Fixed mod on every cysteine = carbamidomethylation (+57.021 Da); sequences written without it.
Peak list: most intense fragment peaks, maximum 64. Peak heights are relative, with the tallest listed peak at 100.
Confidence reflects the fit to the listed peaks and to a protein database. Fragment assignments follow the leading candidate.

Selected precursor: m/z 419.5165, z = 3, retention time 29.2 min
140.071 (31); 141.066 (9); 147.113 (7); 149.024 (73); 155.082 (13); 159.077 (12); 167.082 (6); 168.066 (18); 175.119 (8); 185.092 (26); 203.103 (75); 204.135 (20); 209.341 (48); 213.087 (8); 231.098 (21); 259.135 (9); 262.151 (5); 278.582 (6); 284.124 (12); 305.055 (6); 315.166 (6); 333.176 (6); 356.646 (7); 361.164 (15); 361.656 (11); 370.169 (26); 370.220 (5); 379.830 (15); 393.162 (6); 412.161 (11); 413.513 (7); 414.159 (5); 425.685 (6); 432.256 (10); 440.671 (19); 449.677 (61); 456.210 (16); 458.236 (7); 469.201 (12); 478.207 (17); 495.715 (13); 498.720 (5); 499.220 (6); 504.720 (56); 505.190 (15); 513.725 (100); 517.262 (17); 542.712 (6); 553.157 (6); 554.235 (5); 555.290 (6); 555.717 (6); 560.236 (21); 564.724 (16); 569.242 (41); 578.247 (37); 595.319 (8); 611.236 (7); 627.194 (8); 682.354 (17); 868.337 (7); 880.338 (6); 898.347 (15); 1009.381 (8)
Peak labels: internal AS-H2O at 141.066, y1 at 147.113, internal AS at 159.077, internal PS-H2O at 167.082, internal PS at 185.092, a2 at 203.103, y2 at 204.135, b2-H2O at 213.087, b2 at 231.098, y5++ at 259.135, b3-H2O at 284.124, y3-H2O at 315.166, y3 at 333.176, precursor-H2O+++ at 413.513, y8-H2O++ at 425.685, y9-H2O++ at 469.201, y9++ at 478.207, y10-H2O++ at 504.720, y10++ at 513.725, y5 at 517.262, y11-H2O++ at 569.242, y11++ at 578.247, b6 at 627.194
Top candidate: TEASEALPSEGK + a calcium ion in place of two protons (+37.947 Da) (site open) (0.90)
Protein: Chromogranin-A (Chga, P26339)
Organism: Mus musculus

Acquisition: Taxonomy: Mus musculus. The study tests how amyloid pathology in the 5xFAD Alzheimer's disease mouse model changes the cerebrospinal fluid proteome, using an improved CSF collection method. CSF from 7-month-old 5xFAD mice and wild-type littermates (n = 5 each) was analysed by label-free LC-MS/MS with both data-dependent and data-independent acquisition. Conditions of this sample: material: cerebrospinal fluid. Proteolysis was carried out with trypsin. Acquired on Q Exactive HF with HCD.